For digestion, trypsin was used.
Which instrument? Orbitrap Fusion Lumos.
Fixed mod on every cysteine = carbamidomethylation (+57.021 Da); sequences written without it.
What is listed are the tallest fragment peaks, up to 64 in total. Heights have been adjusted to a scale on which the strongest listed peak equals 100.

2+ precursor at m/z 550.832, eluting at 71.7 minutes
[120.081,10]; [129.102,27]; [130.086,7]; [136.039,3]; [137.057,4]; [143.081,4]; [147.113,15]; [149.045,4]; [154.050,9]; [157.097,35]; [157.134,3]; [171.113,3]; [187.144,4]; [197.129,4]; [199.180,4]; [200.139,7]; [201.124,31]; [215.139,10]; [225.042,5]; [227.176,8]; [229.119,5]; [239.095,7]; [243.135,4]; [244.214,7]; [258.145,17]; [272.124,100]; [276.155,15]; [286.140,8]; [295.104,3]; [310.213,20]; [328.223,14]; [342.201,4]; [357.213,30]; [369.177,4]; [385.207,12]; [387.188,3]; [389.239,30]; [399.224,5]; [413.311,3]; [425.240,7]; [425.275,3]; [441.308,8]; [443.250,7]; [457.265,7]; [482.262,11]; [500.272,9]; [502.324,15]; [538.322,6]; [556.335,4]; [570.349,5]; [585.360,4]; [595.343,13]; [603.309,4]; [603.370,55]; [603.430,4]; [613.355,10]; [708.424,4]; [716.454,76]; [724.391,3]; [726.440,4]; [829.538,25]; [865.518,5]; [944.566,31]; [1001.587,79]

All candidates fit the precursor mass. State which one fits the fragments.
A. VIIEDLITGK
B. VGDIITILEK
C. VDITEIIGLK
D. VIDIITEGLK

Candidate B: VGDIITILEK. Series b and y, matched ions: 2 for A, 12 for B, 2 for C and 2 for D.

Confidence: confident
Annotation: 272.124 b3, 1001.587 y9, 716.454 y6, 603.370 y5, 157.097 b2, 944.566 y8, 201.124 internal DI-28, 357.213 a4, 389.239 y3, 129.102 a2, 829.538 y7, 310.213 internal IIT-18, 258.145 y2-18, 276.155 y2, 147.113 y1, 502.324 y4, 328.223 internal IIT, 385.207 b4, 215.139 internal IT, 286.140 internal GDI, 227.176 internal II, 441.308 internal IITI, 457.265 internal TILE, 130.086 y1-17, 443.250 internal DIIT, 399.224 internal GDII, 229.119 internal DI, 199.180 internal II-28, 585.360 y5-18, 197.129 internal IT-18, 342.201 internal DII, 243.135 internal LE, 187.144 internal IT-28